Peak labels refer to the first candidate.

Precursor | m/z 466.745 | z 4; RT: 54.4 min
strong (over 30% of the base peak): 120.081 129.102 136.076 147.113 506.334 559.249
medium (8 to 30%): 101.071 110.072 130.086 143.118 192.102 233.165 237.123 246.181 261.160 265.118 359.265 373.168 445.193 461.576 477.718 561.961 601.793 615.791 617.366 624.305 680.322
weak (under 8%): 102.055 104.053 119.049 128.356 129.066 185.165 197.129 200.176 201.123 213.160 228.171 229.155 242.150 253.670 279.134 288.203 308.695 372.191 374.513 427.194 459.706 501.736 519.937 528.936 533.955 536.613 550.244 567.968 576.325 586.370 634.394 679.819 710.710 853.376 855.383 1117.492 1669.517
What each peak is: 147.113 -> y1 +K; 246.181 -> y2 +V; 359.265 -> y3 +L; 506.334 -> y4 +F; 253.670 -> y4 2+; 634.394 -> y5 +Q; 533.955 -> y13 3+; 265.118 -> b2 +YT; 445.193 -> b7 2+; 501.736 -> b8 2+ +L; 1117.492 -> b9 +D; 559.249 -> b9 2+; 373.168 -> b9 3+; 615.791 -> b10 2+ +L; 679.819 -> b11 2+ +Q; 129.102 -> y1-H2O; 130.086 -> y1-NH3; 228.171 -> y2-H2O; 229.155 -> y2-NH3; 617.366 -> y5-NH3; 550.244 -> b9-H2O 2+; 237.123 -> a2; 185.165 -> internal LV-CO; 213.160 -> internal LV; 233.165 -> internal FL-CO; 242.150 -> internal LQ; 261.160 -> internal FL; 101.071 -> Imm-Q; 110.072 -> Imm-H; 120.081 -> Imm-F; 136.076 -> Imm-Y; 680.322 -> b11 2+ isotope
Assignment: YTTDRHDLDLQFLVK [firm, 99%]
Modified residues: none | Explained intensity: 76% | Bonds covered: 9 of 14 | From protein: ATP-dependent helicase/nuclease subunit A (addA, P23478) | Protein positions: 168-182 | Neutral mass: 1862.951 Da | Residues the ladder does not order: Y1-T2, T3-D7

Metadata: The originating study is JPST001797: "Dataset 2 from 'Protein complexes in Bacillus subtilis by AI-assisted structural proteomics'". organism=Bacillus subtilis subsp. subtilis str. 168. Whole-cell crosslinking mass spectrometry maps protein-protein interactions in Bacillus subtilis. Cells were crosslinked in suspension with the cleavable crosslinker DSSO, lysed, and this dataset covers the cell debris (insoluble) proteome, digested, enriched and fractionated by strong cation exchange and peptide size exclusion chromatography. Interactions were used to validate AlphaFold-Multimer structural models. Recorded for this sample: strain: 168; material: cell debris (insoluble fraction); treatment: in-cell crosslinking with DSSO; fraction: SCX 14. The digestion used trypsin. The mass spectrometer was Q Exactive HF.